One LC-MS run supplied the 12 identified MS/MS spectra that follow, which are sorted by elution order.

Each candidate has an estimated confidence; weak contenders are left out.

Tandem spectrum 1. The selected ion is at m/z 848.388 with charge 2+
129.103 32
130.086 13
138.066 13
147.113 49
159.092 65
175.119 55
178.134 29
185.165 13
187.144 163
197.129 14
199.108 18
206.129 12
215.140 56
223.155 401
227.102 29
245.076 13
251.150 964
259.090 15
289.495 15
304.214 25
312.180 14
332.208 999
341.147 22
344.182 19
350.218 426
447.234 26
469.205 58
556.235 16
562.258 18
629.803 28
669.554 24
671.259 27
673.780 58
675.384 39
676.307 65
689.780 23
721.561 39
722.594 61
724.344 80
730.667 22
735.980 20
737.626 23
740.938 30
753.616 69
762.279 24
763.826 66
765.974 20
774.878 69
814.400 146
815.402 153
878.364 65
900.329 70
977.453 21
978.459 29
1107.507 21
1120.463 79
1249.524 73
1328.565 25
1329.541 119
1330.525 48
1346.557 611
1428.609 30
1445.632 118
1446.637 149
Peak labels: y1-H2O (129.103), y1-NH3 (130.086), y1 (147.113), W immonium (159.092), internal VP (197.129), internal PE-CO (199.108), a2 (223.155), internal PE (227.102), b2 (251.150), b3-H2O (332.208), internal PEN (341.147), b3 (350.218), y3 (447.234), internal PENQ (469.205), internal PENQS (556.235), y4 (562.258), internal PENQSD (671.259), y11^2 (673.780), y5 (676.307), y7 (878.364), y9 (1120.463), b11 (1249.524), y11-H2O (1328.565), y11-NH3 (1329.541), y11 (1346.557), y12-NH3 (1428.609), y12 (1445.632), y12 13C (1446.637)
Top hit: HLVPENQSDNDNWK
Assignment confidence: 0.99
Runners-up: -
Formula: C72H106N22O26
Explained intensity: 74%
Measured neutral mass: 1694.761 Da

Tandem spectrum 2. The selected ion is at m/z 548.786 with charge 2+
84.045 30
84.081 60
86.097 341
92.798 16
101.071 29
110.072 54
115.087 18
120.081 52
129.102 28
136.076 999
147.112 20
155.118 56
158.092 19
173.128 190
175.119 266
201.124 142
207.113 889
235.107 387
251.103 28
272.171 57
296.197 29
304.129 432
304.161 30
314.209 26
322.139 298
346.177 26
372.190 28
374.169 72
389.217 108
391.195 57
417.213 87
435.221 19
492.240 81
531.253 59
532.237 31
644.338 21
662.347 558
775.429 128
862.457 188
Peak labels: E-H2O immonium (84.045), L/I immonium (86.097), Y immonium (136.076), y1-NH3 (158.092), internal SL-CO (173.128), y1 (175.119), internal SL (201.124), a2 (207.113), b2 (235.107), internal YS (251.103), internal SLL-H2O (296.197), b3-H2O (304.129), y2 (304.161), internal SLL (314.209), b3 (322.139), y3-NH3 (374.169), y3 (391.195), b4-H2O (417.213), b4 (435.221), y4 (492.240), y5-H2O (531.253), y5-NH3 (532.237), y6-H2O (644.338), y6 (662.347), y7 (775.429), y8 (862.457)
Top hit: AYSLLGTSER
Assignment confidence: 0.99
Runners-up: -
Formula: C47H77N13O17
Explained intensity: 91%
Measured neutral mass: 1095.557 Da

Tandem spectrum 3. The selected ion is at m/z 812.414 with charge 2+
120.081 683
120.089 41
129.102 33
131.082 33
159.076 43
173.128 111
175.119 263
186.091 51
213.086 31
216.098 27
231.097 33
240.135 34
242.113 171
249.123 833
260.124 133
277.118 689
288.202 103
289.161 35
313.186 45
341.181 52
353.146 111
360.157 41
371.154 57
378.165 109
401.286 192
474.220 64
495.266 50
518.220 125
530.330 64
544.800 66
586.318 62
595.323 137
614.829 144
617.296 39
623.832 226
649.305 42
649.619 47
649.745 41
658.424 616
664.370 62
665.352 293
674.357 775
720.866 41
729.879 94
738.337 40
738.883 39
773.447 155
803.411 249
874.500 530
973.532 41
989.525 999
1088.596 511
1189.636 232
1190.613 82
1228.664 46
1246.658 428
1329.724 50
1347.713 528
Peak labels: F immonium (120.081), internal TG-CO (131.082), internal TG (159.076), y1 (175.119), internal ET-H2O (213.086), internal ET (231.097), internal TGT-H2O (242.113), a2 (249.123), internal TGT (260.124), b2 (277.118), y2 (288.202), b3-H2O (360.157), b3 (378.165), y3 (401.286), internal TDKE (474.220), y8^2 (495.266), b5-H2O (518.220), y4 (530.330), y9^2 (544.800), y10-H2O^2 (586.318), y10^2 (595.323), y11-H2O^2 (614.829), b6-H2O (617.296), y11^2 (623.832), y5 (658.424), y12-H2O^2 (665.352), y12^2 (674.357), y13-H2O^2 (729.879), y13^2 (738.883), y6 (773.447), parent-H2O^2 (803.411), y7 (874.500), y8 (989.525), y9 (1088.596), y10 (1189.636), y11-H2O (1228.664), y11 (1246.658), y12 (1347.713)
Top hit: FETGTVDTDKELLR
Assignment confidence: 0.99
Runners-up: -
Formula: C70H114N18O26
Explained intensity: 90%
Measured neutral mass: 1622.813 Da

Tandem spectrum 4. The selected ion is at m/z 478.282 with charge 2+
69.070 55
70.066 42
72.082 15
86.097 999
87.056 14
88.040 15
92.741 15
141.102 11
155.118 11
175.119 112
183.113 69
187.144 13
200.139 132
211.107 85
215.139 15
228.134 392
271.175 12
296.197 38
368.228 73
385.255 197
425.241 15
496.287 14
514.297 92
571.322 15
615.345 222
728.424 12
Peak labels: P immonium (70.066), L/I immonium (86.097), N immonium (87.056), y1 (175.119), internal IT-CO (187.144), a2 (200.139), b2-NH3 (211.107), internal IT (215.139), b2 (228.134), y2-NH3 (271.175), y3-NH3 (368.228), y3 (385.255), b4-NH3 (425.241), y4-H2O (496.287), y4 (514.297), y5 (615.345), y6 (728.424)
Top hit: INITEPLR
Assignment confidence: 0.99
Runners-up: -
Formula: C42H74N12O13
Explained intensity: 91%
Measured neutral mass: 954.549 Da

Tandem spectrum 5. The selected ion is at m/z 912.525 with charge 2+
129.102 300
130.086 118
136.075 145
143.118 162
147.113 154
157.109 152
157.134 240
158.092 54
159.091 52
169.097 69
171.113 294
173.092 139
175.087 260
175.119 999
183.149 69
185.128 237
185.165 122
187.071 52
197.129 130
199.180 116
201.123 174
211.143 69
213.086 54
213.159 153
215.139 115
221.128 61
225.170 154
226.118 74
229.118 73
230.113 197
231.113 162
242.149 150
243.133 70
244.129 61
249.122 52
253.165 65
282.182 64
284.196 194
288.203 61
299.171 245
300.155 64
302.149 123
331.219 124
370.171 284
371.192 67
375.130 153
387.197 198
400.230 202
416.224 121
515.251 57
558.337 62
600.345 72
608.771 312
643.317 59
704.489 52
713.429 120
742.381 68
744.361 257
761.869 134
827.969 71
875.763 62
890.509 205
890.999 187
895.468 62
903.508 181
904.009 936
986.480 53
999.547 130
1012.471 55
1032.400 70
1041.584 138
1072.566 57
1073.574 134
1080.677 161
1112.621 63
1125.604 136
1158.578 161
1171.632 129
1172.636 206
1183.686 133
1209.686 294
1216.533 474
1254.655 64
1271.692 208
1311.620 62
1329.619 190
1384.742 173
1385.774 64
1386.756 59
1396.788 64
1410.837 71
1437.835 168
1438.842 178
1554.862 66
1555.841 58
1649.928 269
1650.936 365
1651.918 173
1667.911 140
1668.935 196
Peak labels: y1-H2O (157.109), y1-NH3 (158.092), y1 (175.119), b2-NH3 (253.165), internal LAV (284.196), y3-NH3 (370.171), y3 (387.197), y4 (515.251), y5 (643.317), y6 (744.361), parent-H2O^2 (903.508), parent-NH3^2 (904.009), y8 (986.480), b10 (1080.677), y10 (1158.578), y11-NH3 (1254.655), y12 (1384.742), b13 (1437.835), b13 13C (1438.842), y14 (1554.862), b15 (1649.928), y15-NH3 (1650.936), y15 (1667.911)
Top hit: RLAVLLTALETQQPDR
Assignment confidence: 0.99
Runners-up: -
Formula: C79H138N24O25
Explained intensity: 34%
Measured neutral mass: 1823.035 Da

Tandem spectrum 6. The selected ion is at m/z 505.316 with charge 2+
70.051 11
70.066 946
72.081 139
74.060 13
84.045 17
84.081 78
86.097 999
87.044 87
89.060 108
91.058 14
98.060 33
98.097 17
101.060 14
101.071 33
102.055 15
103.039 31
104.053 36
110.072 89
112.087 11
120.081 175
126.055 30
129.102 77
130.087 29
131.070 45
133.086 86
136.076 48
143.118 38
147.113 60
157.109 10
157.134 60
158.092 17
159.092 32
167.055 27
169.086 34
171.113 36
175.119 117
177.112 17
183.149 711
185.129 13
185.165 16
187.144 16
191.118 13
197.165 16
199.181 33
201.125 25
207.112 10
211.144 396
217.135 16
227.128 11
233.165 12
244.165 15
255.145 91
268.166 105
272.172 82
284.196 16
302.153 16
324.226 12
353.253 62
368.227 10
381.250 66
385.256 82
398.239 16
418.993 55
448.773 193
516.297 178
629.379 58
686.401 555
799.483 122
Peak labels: P immonium (70.066), L/I immonium (86.097), M immonium (104.053), R-NH3 immonium (112.087), internal LG-CO (143.118), y1-H2O (157.109), y1-NH3 (158.092), internal LG (171.113), y1 (175.119), a2 (183.149), b2 (211.144), y2-NH3 (255.145), internal PLG (268.166), y2 (272.172), internal LGL (284.196), internal GLM (302.153), b3 (324.226), a4 (353.253), y3-NH3 (368.227), b4 (381.250), y3 (385.256), y8^2 (448.773), y4 (516.297), y5 (629.379), y6 (686.401), y7 (799.483)
Top hit: LPLGLMLPR
Assignment confidence: 0.99
Runners-up: -
Formula: C47H84N12O10S
Explained intensity: 75%
Measured neutral mass: 1008.617 Da

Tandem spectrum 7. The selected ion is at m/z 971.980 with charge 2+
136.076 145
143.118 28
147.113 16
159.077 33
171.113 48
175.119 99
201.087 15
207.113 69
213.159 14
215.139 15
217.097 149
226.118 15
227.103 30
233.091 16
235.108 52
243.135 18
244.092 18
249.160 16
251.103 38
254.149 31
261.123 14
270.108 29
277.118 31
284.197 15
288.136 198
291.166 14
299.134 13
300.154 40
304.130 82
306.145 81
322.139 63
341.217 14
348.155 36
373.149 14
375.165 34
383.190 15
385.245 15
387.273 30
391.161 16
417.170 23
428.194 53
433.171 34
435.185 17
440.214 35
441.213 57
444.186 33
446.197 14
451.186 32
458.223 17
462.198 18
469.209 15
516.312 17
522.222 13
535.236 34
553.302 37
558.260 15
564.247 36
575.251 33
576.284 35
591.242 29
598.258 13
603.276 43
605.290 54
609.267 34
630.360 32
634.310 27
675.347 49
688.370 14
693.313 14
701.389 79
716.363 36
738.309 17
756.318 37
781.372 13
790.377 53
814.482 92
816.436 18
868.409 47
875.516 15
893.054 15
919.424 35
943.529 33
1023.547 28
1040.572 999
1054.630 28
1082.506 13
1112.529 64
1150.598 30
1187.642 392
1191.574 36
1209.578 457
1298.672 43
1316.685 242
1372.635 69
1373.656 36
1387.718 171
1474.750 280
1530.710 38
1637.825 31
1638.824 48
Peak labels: Y immonium (136.076), a2 (143.118), y1 (147.113), b2 (171.113), b3 (284.197), y3 (291.166), y5 (535.236), b6-H2O (553.302), y11^2 (605.290), y6 (634.310), b7-H2O (716.363), y7 (781.372), y8 (868.409), y10 (1112.529), y11-H2O (1191.574), y11 (1209.578), y12 (1372.635), y14 (1530.710)
Top hit: IGLEGTYPPFSFVDESGK
Assignment confidence: 0.99
Runners-up: -
Formula: C90H131N19O29
Explained intensity: 20%
Measured neutral mass: 1941.945 Da

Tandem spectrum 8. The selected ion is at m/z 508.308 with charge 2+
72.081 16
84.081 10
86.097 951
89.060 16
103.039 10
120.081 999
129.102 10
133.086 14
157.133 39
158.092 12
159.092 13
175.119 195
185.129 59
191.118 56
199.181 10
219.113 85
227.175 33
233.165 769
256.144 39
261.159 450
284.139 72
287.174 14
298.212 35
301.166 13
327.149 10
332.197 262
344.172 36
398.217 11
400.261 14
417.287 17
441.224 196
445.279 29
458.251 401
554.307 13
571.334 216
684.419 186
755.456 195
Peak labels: L/I immonium (86.097), F immonium (120.081), internal AL-CO (157.133), y1-NH3 (158.092), W immonium (159.092), y1 (175.119), internal AL (185.129), internal FA-CO (191.118), internal LL-CO (199.181), internal FA (219.113), internal LL (227.175), a2 (233.165), internal PW-CO (256.144), b2 (261.159), internal PW (284.139), internal ALL (298.212), b3 (332.197), y2-NH3 (344.172), a4 (417.287), y3-NH3 (441.224), b4 (445.279), y3 (458.251), y4-NH3 (554.307), y4 (571.334), y5 (684.419), y6 (755.456)
Top hit: LFALLPWR
Assignment confidence: 0.99
Runners-up: -
Formula: C52H78N12O9
Explained intensity: 97%
Measured neutral mass: 1014.601 Da

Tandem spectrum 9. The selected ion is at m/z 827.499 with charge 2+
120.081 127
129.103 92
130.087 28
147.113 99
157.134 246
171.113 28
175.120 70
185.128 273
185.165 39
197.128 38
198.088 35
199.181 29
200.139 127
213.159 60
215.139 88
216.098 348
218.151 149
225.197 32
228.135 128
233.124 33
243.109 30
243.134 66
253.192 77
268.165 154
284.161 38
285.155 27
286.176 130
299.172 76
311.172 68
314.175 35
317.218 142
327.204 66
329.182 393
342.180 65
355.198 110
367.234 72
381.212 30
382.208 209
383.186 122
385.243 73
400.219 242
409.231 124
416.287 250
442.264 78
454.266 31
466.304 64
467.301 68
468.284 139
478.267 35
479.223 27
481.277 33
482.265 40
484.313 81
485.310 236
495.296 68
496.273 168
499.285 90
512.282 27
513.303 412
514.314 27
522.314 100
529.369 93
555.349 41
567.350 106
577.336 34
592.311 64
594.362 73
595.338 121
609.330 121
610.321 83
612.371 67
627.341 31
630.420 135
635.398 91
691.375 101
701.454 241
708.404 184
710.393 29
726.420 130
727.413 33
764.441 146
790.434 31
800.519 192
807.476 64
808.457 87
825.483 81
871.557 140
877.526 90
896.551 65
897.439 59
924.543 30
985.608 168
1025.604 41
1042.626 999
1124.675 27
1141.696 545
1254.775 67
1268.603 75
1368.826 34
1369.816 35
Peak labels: y1-H2O (129.103), y1-NH3 (130.087), y1 (147.113), a2 (157.134), internal AV (171.113), b2 (185.128), internal LV-CO (185.165), internal LT-H2O (197.128), internal TN-H2O (198.088), y2-H2O (200.139), internal LV (213.159), internal LT (215.139), internal TN (216.098), y2 (218.151), internal NL (228.135), internal GNA (243.109), b3-H2O (268.165), internal NAV (285.155), b3 (286.176), internal LTN-H2O (311.172), y3 (317.218), internal NLV (327.204), internal LTN (329.182), b4-H2O (382.208), internal VATI (385.243), b4 (400.219), y4 (416.287), internal LTNL (442.264), a5 (485.310), b5-H2O (495.296), b5-NH3 (496.273), b5 (513.303), y5 (529.369), b6-H2O (594.362), b6-NH3 (595.338), b6 (612.371), y6 (630.420), y7 (701.454), y8 (800.519), y9 (871.557), y10 (985.608), y11-NH3 (1025.604), y11 (1042.626), y12-NH3 (1124.675), y12 (1141.696), y13 (1254.775), y14 (1368.826)
Top hit: ALTNLVGNAVATIVVAK
Assignment confidence: 0.99
Runners-up: -
Formula: C74H132N20O22
Explained intensity: 67%
Measured neutral mass: 1652.983 Da

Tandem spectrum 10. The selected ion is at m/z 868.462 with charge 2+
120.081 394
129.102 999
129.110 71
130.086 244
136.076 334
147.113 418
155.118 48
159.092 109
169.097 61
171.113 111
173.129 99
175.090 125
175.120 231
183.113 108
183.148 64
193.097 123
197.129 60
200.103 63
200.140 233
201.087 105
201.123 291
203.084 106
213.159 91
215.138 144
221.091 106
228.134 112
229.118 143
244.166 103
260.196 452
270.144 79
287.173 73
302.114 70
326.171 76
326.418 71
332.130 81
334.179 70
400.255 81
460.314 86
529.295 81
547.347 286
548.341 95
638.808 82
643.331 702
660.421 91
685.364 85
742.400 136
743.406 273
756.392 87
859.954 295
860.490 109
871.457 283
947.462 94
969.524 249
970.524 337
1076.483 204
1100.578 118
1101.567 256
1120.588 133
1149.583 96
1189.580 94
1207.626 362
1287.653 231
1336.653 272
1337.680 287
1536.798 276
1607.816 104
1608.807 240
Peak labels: y1-H2O (129.102), y1-NH3 (130.086), y1 (147.113), b2-NH3 (183.113), b2 (200.140), y2 (260.196), b3-NH3 (270.144), b3 (287.173), internal MEA (332.130), b4 (400.255), y4 (460.314), b5 (529.295), y5 (547.347), b12^2 (638.808), y6 (660.421), parent-NH3^2 (859.954), b9 (947.462), b10 (1076.483), y10 (1120.588), b11 (1189.580), y11 (1207.626), y12 (1336.653), y14 (1536.798), y15 (1607.816)
Top hit: KASLESMEAEISSLLK
Assignment confidence: 0.99
Runners-up: -
Formula: C74H130N18O27S
Explained intensity: 43%
Measured neutral mass: 1734.909 Da
Probable second peptide in the scan: GYIDWMVQVPWNAR/2 at m/z 867.93, with y1 (175.120), b2 (221.091), b3 (334.179), y5 (643.331), y6 (742.400), y8 (969.524)

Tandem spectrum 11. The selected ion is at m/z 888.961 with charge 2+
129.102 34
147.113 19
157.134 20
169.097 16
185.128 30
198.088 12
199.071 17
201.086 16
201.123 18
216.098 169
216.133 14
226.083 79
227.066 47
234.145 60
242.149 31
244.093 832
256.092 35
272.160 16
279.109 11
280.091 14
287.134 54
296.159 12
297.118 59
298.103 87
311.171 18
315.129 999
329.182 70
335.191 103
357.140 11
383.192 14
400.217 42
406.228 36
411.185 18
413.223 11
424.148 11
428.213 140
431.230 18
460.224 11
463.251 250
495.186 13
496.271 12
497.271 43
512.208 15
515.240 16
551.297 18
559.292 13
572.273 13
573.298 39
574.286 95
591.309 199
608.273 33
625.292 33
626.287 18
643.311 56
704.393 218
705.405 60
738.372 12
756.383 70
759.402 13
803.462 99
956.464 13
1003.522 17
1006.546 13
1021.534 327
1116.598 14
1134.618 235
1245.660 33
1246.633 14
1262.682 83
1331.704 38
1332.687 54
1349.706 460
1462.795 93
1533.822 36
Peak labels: y1-H2O (129.102), y1 (147.113), internal AI-CO (157.134), internal AI (185.128), internal EA (201.086), internal IS (201.123), a2 (216.098), y2-H2O (216.133), b2-H2O (226.083), b2-NH3 (227.066), y2 (234.145), internal QL (242.149), b2 (244.093), internal AIS (272.160), a3 (287.134), b3-H2O (297.118), b3-NH3 (298.103), internal ISQ-H2O (311.171), b3 (315.129), internal ISQ (329.182), y3 (335.191), a4 (400.217), y4 (406.228), b4-NH3 (411.185), b4 (428.213), internal LMSV (431.230), internal SQLM (460.224), y5 (463.251), y6-H2O (573.298), y6-NH3 (574.286), y6 (591.309), b6-H2O (625.292), b6 (643.311), y7 (704.393), b7-H2O (738.372), b7 (756.383), y8 (803.462), y10-H2O (1003.522), y10 (1021.534), y11-H2O (1116.598), y11 (1134.618), y12-NH3 (1245.660), y12 (1262.682), y13-H2O (1331.704), y13-NH3 (1332.687), y13 (1349.706), y14 (1462.795), y15 (1533.822)
Top hit: NEAISQLMSVIQGATSK
Assignment confidence: 0.99
Runners-up: -
Formula: C74H129N21O27S
Explained intensity: 92%
Measured neutral mass: 1775.907 Da

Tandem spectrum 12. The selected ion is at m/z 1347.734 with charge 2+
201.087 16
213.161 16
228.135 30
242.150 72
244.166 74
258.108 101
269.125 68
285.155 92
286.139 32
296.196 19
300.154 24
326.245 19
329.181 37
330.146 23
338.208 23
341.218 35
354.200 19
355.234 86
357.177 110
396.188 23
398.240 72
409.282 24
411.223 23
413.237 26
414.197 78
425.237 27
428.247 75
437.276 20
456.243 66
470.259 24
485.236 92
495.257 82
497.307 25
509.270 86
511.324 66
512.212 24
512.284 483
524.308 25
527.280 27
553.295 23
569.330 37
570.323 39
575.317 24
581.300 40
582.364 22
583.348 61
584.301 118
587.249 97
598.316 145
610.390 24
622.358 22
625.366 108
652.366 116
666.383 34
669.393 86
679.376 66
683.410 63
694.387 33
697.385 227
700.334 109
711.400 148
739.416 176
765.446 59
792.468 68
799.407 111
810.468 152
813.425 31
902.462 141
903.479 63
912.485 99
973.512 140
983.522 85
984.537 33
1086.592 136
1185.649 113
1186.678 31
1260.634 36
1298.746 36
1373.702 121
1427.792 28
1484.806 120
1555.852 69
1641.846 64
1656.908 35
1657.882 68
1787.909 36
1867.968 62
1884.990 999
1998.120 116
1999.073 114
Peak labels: y2 (244.166), internal AEG (258.108), internal GNP (269.125), internal GVQ (285.155), internal EGV (286.139), b3 (300.154), internal IVL (326.245), a4 (329.181), internal PMT (330.146), internal VQL (341.218), internal QLL (355.234), b4 (357.177), internal GVQL (398.240), internal EGVQ (414.197), a5 (428.247), b5 (456.243), b6 (584.301), internal PMTAGE (587.249), a7 (669.393), b7-H2O (679.376), b7 (697.385), b8-H2O (792.468), b8 (810.468), y8 (902.462), y9 (973.512), y10 (1086.592), y11 (1185.649), y12 (1298.746), y13 (1427.792), y14 (1484.806), y15 (1555.852), y16 (1656.908), y17 (1787.909), y18-NH3 (1867.968), y18 (1884.990)
Top hit: VAEGVQLLPMTAGEIVLAFNLP(ox)GNPK
Assignment confidence: 0.95
Runners-up: -
Formula: C122H200N30O36S
Explained intensity: 51%
Measured neutral mass: 2693.453 Da

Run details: The proteins had been digested by trypsin. Data acquired on Q Exactive.